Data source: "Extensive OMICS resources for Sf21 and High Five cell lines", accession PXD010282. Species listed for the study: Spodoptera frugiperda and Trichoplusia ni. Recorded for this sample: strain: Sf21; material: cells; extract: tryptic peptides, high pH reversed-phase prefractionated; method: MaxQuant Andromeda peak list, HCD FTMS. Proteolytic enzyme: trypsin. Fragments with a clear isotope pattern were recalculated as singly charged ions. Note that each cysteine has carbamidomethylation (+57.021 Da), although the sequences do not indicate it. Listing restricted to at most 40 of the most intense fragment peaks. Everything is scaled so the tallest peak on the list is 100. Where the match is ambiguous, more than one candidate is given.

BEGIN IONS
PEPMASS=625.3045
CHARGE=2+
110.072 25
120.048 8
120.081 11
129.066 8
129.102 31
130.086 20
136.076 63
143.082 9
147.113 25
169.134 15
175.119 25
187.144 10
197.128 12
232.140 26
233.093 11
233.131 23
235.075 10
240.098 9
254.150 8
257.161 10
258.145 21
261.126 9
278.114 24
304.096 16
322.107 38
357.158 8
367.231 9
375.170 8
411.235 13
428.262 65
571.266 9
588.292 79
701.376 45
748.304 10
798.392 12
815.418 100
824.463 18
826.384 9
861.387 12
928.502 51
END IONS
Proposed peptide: SSM(ox)INICPVGR
Match probability: 0.99
Modifications: oxidation on M3 | Calculated monoisotopic mass: 1248.5955 Da | Precursor mass error: -0.8 ppm | Backbone bonds with an ion: 7 of 10 | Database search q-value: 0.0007 | Order not fixed by the main ion series: S1-M3, P8-V9
Matched peaks: {"175.12": "y1", "232.14": "y2", "428.26": "y4", "588.29": "y5", "701.38": "y6", "815.42": "y7", "928.50": "y8", "322.11": "b3", "411.24": "y4-NH3", "571.27": "y5-NH3", "798.39": "y7-NH3", "304.10": "b3-H2O", "169.13": "internal PV-CO", "197.13": "internal PV", "233.13": "internal M(ox)I-CO", "235.08": "internal SM(ox)", "254.15": "internal PVG", "261.13": "internal M(ox)I", "357.16": "internal CPV", "375.17": "internal M(ox)IN"}